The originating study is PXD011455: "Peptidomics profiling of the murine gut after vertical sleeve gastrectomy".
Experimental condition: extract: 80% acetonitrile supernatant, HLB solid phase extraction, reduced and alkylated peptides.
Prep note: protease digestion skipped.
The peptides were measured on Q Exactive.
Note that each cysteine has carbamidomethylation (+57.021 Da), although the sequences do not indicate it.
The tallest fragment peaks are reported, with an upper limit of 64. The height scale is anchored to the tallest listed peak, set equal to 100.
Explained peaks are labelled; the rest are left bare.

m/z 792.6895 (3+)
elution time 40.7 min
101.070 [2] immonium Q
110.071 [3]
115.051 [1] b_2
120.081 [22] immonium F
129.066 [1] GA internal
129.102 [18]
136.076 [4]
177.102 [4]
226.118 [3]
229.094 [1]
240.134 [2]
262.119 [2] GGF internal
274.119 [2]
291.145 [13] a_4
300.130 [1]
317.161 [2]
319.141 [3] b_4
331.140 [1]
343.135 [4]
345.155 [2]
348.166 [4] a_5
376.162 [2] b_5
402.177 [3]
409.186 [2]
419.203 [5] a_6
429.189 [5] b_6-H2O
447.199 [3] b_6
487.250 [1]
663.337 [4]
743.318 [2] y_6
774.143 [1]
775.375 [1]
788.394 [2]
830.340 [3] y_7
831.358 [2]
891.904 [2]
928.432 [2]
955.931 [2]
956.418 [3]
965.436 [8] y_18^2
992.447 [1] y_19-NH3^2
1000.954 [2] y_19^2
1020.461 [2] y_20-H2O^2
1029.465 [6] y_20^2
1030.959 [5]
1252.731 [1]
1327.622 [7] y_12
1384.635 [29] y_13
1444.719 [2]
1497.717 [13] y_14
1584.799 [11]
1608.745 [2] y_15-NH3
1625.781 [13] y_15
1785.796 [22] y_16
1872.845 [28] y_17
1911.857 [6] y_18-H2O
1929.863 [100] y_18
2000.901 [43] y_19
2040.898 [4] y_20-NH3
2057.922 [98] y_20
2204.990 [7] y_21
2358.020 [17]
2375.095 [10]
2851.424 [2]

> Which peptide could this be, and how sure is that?
GGGFGAGSCQLGGGRNISSCSSRF (confidence 0.99)